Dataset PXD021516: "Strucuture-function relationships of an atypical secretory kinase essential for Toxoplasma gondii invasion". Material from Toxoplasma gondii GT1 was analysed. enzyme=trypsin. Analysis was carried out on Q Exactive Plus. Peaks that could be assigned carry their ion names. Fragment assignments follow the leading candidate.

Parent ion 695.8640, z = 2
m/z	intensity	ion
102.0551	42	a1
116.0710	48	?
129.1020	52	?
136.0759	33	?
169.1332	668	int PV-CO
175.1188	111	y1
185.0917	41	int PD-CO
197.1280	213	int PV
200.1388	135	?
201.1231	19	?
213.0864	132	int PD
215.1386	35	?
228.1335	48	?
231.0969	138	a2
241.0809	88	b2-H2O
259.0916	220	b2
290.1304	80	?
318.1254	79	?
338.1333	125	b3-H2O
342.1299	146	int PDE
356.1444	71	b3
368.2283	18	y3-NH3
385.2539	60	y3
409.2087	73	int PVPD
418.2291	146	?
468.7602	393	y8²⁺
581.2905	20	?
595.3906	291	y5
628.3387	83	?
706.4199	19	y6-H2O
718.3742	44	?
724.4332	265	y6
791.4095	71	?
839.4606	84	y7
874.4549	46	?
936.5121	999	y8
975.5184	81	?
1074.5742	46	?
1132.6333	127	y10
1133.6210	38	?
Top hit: EEPVPDEPLPLR, probability 99%
Molecular formula: C62H99N15O21
Monoisotopic mass: 1389.7140 Da
Mass error: -0.4 ppm
Backbone bonds with an ion: 8 of 11
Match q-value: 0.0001
Protein: Putative eukaryotic initiation factor-4E (TGGT1_223410, A0A125YS61)
Position in protein: 24-35
Species: Toxoplasma gondii